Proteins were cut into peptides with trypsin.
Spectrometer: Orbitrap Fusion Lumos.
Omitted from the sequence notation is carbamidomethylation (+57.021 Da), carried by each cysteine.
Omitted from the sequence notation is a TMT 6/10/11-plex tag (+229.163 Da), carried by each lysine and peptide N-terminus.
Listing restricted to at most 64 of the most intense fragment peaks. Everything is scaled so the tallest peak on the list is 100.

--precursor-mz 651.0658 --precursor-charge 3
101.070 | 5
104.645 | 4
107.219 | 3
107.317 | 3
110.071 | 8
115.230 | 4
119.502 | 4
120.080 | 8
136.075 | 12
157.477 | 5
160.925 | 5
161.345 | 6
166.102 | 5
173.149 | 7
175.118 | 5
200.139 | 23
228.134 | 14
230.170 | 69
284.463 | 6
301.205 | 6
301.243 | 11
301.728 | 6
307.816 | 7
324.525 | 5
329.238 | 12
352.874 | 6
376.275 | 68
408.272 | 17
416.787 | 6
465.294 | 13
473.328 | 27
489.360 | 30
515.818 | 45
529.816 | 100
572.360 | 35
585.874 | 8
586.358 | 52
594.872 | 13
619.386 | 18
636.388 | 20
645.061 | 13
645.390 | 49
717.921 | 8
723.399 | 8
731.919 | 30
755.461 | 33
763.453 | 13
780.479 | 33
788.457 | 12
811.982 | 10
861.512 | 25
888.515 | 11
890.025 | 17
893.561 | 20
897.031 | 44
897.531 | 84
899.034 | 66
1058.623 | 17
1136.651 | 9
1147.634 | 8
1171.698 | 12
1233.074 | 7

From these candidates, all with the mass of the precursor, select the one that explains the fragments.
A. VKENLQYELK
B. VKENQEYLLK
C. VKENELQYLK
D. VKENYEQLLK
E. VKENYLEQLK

Option: C; peptide: VKENELQYLK. b and y ions with a match: 10 for A, 10 for B, 15 for C, 10 for D and 9 for E.

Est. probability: 99%
Fragment matches:
  376.28 y_1 +K
  489.36 y_2 +L
  780.48 y_4 +QY
  893.56 y_5 +L
  1136.65 y_7 +NE
  811.98 y_9 2+ +KE
  329.24 b_1 +V
  408.27 b_3 2+ +KE
  465.29 b_4 2+ +N
  1058.62 b_5 +E
  529.82 b_5 2+
  1171.70 b_6 +L
  586.36 b_6 2+
  731.92 b_8 2+ +QY
  788.46 b_9 2+ +L
  763.45 y_4-NH3
  723.40 b_8-NH3 2+
  301.24 a_1
  645.06 parent-H2O 3+
  645.39 parent-NH3 3+
  101.07 Imm-Q
  136.08 Imm-Y
  230.17 tag ion